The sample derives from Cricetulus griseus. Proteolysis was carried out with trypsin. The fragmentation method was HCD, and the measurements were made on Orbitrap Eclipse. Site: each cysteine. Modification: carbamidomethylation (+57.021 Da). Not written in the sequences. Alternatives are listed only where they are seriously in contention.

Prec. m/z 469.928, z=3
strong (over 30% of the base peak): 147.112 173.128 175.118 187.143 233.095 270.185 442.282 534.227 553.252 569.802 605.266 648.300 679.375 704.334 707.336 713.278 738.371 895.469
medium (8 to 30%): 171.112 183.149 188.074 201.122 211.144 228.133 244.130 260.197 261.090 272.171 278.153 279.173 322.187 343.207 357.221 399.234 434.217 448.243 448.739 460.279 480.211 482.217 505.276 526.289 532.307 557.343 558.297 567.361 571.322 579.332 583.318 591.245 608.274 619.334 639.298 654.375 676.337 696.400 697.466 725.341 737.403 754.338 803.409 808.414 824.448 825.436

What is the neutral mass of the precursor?
The m/z less the proton mass (1.00728), all multiplied by 3, is 1406.762 Da.

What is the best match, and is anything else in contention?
{"GLVSGVASSAHAVPR": "firm"}

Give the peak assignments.
b2 171.112, y1 175.118, internal GVA 228.133, internal VSG 244.130, b3 270.185, y2 272.171, y4 442.282, y9^2 448.243, y11^2 526.289, y12^2 569.802, y5 579.332, y13^2 619.334, y7 737.403, y8 824.448, y9 895.469
Probably mixed in: RFDDAVVQSDMK (3+, m/z 470.89): y1 147.112, y2 278.153, y4 480.211, b4 534.227, b5 605.266, b6 704.334, y6 707.336